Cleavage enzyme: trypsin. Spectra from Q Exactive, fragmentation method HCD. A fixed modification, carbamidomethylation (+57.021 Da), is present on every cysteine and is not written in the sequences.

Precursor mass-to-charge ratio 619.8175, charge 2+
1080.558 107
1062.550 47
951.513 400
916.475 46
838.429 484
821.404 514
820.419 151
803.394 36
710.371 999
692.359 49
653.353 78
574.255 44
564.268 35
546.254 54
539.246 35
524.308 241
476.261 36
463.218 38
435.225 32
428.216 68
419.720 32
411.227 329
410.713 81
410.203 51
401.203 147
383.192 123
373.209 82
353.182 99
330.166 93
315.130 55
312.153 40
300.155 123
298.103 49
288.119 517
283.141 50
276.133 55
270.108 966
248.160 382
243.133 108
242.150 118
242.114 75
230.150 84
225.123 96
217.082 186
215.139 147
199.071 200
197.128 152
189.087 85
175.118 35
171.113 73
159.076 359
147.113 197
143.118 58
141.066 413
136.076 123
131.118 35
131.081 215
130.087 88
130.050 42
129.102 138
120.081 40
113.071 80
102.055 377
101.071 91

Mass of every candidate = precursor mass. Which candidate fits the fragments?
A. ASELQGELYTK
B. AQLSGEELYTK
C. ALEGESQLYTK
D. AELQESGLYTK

The answer is A. For the b and y ions, the match counts are 14 for A, 5 for B, 4 for C and 4 for D.

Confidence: very high, 99%
What each peak is:
147.113: y1
248.160: y2
411.227: y3
524.308: y4
653.353: y5
710.371: y6
838.429: y7
419.720: y7²⁺
951.513: y8
476.261: y8²⁺
1080.558: y9
159.076: b2
288.119: b3
401.203: b4
129.102: y1-H2O
130.087: y1-NH3
230.150: y2-H2O
692.359: y6-H2O
820.419: y7-H2O
821.404: y7-NH3
410.713: y7-H2O²⁺
1062.550: y9-H2O
141.066: b2-H2O
270.108: b3-H2O
383.192: b4-H2O
131.081: a2
373.209: a4
189.087: int(SE-CO)
199.071: int(SE-H2O)
215.139: int(EL-CO)
217.082: int(SE)
225.123: int(EL-H2O)
242.150: int(LQ)
243.133: int(EL)
300.155: int(GEL)
312.153: int(SEL-H2O)
315.130: int(QGE)
330.166: int(SEL)
428.216: int(ELQG)
463.218: int(GELY)
101.071: immonium Q
102.055: immonium E
136.076: immonium Y